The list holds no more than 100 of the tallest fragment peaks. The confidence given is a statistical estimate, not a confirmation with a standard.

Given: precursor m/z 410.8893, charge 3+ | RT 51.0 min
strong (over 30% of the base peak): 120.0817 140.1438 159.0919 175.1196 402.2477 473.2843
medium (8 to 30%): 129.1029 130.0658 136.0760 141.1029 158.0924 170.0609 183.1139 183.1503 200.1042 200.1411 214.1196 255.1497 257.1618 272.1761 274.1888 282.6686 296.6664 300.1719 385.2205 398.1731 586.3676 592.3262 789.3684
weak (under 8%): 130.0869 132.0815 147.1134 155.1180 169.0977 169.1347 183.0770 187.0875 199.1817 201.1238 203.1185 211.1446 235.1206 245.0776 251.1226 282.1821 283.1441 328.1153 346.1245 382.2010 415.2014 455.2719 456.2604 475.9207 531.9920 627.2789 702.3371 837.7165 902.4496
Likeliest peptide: WLDETLAQVR
Chance of being right: 0.99
Mods: none | Chemical formula: C55H87N15O17 | Calculated monoisotopic mass: 1229.6404 Da | Precursor error: +4.6 ppm | Order not fixed by the main ion series: W1-L2, E4-T5
Annotation:
* 473.2843 = y4
* 175.1196 = y1
* 402.2477 = y3
* 159.0919 = immonium W
* 272.1761 = a2
* 274.1888 = y2
* 385.2205 = y3-NH3
* 257.1618 = y2-NH3
* 300.1719 = b2
* 158.0924 = y1-NH3
* 586.3676 = y5
* 328.1153 = int DET-H2O
* 456.2604 = y4-NH3
* 415.2014 = b3
* 346.1245 = int DET
* 455.2719 = y4-H2O
* 627.2789 = b5-H2O

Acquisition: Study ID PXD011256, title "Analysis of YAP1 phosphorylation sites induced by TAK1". Taxon: Homo sapiens. Conditions of this sample: strain: HEK293T; material: cells; genotype: Flag-YAP with HA-TAK1 overexpression; extract: anti-Flag immunoprecipitate (YAP). Proteolysis was carried out with trypsin. The spectra come from LTQ Orbitrap Elite, and fragmentation was by HCD.